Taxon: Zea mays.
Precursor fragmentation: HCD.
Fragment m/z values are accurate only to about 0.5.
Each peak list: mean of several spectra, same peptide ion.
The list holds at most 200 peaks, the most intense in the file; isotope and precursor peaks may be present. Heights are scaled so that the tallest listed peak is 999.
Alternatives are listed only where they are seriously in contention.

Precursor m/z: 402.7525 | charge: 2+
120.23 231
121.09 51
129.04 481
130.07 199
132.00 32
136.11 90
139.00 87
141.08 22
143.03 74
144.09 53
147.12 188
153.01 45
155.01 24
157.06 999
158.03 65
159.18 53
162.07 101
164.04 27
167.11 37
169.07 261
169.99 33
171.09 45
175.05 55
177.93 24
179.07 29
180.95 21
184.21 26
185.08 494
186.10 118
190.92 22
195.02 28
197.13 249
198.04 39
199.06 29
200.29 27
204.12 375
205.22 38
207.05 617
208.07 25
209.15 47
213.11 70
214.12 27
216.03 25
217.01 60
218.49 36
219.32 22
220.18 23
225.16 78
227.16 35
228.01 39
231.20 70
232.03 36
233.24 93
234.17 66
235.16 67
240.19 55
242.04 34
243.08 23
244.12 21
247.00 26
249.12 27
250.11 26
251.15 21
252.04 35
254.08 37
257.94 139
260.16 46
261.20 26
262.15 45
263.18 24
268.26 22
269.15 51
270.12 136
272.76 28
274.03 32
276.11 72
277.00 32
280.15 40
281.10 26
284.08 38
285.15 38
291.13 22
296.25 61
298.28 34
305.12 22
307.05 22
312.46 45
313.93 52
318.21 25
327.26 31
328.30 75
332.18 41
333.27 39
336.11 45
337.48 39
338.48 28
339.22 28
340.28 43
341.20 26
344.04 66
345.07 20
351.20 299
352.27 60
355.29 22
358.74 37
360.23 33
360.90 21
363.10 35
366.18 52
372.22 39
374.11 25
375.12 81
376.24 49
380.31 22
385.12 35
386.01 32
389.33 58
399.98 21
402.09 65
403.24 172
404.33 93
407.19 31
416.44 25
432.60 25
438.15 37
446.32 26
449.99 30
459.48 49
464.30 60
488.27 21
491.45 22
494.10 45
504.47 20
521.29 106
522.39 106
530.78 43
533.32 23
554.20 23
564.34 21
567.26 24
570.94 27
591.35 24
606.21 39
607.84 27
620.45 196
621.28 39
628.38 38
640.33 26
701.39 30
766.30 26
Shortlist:
#1 AIVGLFGK | 0.99
Modified residues: none | Monoisotopic mass: 803.4905 Da | Bonds covered: 6 of 7 | Order taken from the database: A1-I2
Assigned peaks:
147.12 y1 +K
204.12 y2 +G
351.20 y3 +F
464.30 y4 +L
521.29 y5 +G
620.45 y6 +V
185.08 b2 +AI
129.04 y1-H2O
167.11 b2-H2O
640.33 b7-H2O
157.06 a2
120.23 imm F
352.27 y3 iso1
621.28 y6 iso1